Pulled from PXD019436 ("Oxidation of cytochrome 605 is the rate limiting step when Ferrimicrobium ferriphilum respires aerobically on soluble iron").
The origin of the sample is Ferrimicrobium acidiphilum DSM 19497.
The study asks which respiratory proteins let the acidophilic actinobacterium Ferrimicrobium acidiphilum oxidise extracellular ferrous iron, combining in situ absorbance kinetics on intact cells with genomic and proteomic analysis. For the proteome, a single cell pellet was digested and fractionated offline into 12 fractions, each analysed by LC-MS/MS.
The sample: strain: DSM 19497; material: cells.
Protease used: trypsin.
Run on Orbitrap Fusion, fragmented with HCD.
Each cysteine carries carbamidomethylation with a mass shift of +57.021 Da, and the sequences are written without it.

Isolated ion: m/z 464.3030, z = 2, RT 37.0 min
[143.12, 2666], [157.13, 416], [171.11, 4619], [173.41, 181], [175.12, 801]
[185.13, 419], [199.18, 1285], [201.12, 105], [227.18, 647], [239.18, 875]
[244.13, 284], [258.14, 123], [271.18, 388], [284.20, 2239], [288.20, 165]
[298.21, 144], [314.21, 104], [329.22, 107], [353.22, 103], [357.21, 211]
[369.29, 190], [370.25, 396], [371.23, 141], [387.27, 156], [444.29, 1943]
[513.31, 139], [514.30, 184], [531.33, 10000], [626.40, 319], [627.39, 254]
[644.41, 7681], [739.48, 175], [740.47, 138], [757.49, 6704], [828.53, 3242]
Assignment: VALLSGVLR
Certainty: 99%
Chemical formula: C42H78N12O11 | Theoretical neutral mass: 926.5913 Da | Explained intensity: 96% | Backbone bonds with an ion: 8 of 8 | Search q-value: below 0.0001 | Protein: AAA ATPase forming ring-shaped complexes (mpa, A0A0D8FXC0) | Location: 177-185 | Organism: Ferrimicrobium acidiphilum | Observed mass: 926.591 Da | Order not shown by the fragments: none
Ion assignments: y1 +R (175.12); y2 +L (288.20); y3 +V (387.27); y4 +G (444.29); y5 +S (531.33); y6 +L (644.41); y7 +L (757.49); y8 +A (828.53); b2 +VA (171.11); b3 +L (284.20); y2-NH3 (271.18); y3-NH3 (370.25); y5-H2O (513.31); y5-NH3 (514.30); y6-H2O (626.40); y7-H2O (739.48); y7-NH3 (740.47); a2 (143.12); int. AL-CO (157.13); int. AL (185.13); int. LL-CO (199.18); int. LS (201.12); int. LL (227.18); int. SGV (244.13); int. LSG (258.14); int. ALL (298.21); int. LLS (314.21); int. LSGV (357.21); int. LLSG (371.23)